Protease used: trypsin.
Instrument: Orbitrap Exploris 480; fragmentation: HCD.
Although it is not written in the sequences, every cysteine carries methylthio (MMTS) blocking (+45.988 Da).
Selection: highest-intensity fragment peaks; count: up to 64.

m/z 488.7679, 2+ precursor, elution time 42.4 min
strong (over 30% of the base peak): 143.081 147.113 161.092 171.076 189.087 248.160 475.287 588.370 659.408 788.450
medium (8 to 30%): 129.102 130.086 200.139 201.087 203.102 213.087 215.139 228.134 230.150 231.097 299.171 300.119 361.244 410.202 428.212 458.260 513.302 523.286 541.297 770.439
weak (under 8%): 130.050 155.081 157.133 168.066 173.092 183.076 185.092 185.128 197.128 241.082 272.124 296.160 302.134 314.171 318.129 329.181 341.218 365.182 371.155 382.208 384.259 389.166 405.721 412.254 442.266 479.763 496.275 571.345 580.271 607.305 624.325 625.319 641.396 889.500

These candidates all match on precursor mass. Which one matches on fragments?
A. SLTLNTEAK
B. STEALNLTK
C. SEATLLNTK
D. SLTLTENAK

Option: B; peptide: STEALNLTK. Looking at matched b and y ions, we get 2 for A, 11 for B, 6 for C and 2 for D.

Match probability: 99%
Ion assignments: y1 at 147.113 | y2 at 248.160 | y3 at 361.244 | y4 at 475.287 | y5 at 588.370 | y6 at 659.408 | y7 at 788.450 | y8 at 889.500 | b2 at 189.087 | b3 at 318.129 | b4 at 389.166 | y1-H2O at 129.102 | y1-NH3 at 130.086 | y2-H2O at 230.150 | y4-NH3 at 458.260 | y5-NH3 at 571.345 | y6-H2O at 641.396 | y7-H2O at 770.439 | b2-H2O at 171.076 | b3-H2O at 300.119 | b4-H2O at 371.155 | a2 at 161.092 | precursor-H2O++ at 479.763 | AL-CO internal at 157.133 | EA-CO internal at 173.092 | EA-H2O internal at 183.076 | AL internal at 185.128 | LT-H2O internal at 197.128 | LN-CO internal at 200.139 | EA internal at 201.087 | TE-CO internal at 203.102 | TE-H2O internal at 213.087 | LT internal at 215.139 | LN internal at 228.134 | TE internal at 231.097 | EAL-H2O internal at 296.160 | ALN internal at 299.171 | TEA internal at 302.134 | EAL internal at 314.171 | NLT internal at 329.181 | LNL internal at 341.218 | ALNL internal at 412.254 | EALN internal at 428.212 | LNLT internal at 442.266